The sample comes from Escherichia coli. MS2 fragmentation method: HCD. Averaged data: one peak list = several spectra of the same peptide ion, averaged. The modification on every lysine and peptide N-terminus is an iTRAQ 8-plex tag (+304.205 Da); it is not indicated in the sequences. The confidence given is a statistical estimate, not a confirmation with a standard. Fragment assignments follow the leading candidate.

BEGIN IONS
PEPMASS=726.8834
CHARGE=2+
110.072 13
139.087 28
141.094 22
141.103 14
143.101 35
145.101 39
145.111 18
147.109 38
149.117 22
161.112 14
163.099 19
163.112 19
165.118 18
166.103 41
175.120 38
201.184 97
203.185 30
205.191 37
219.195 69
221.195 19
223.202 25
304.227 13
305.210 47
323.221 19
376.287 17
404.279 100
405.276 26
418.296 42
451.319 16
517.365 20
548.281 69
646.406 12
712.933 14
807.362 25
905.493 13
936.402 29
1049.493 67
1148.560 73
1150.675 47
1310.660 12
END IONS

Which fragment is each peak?
mz,ion
175.12,y1 +R
548.28,y5
807.36,y8 +SGD
936.40,y9 +E
1049.49,y10 +I
404.28,b1 +V
517.37,b2 +I
646.41,b3 +E
905.49,b6 +SGD
376.29,a1
305.21,intact tag
405.28,b1 iso1

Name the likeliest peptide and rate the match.
VIESGDSAQSR - very strong